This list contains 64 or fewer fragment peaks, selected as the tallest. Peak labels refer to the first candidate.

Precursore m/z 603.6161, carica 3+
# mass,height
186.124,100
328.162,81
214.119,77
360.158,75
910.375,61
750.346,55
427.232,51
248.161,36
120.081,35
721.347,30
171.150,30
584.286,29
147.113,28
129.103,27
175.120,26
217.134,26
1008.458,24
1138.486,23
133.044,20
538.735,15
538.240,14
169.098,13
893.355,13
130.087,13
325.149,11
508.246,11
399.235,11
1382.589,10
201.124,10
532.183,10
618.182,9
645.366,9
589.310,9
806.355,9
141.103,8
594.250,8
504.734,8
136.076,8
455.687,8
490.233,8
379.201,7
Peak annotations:
186.124 → a(2)
328.162 → b(3)
214.119 → b(2)
360.158 → int PFD
910.375 → y(7)
750.346 → y(6)
427.232 → b(4)
248.161 → y(2)
120.081 → F immonium
147.113 → y(1)
129.103 → y(1)-H2O
1138.486 → y(9)
133.044 → C(cam) immonium
893.355 → y(7)-NH3
130.087 → y(1)-NH3
508.246 → y(4)
399.235 → a(4)
532.183 → int C(cam)NQE
455.687 → y(7) 2+
490.233 → y(4)-H2O
379.201 → y(3)
Call: NVNVPFDIC(cam)NQEMTK
Confidence: 99%
Molecular formula: C76H121N21O26S2
Calculated mass: 1807.8233 Da
Explained intensity: 71%
Protein match: DNA-directed RNA polymerase subunit beta' (rpoC, Q57CP9)

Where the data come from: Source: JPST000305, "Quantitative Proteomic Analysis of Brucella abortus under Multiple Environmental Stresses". Derived from Brucella abortus. Sample details: strain: 104-M; material: cells. Protease used: trypsin. Spectra were acquired on Q Exactive.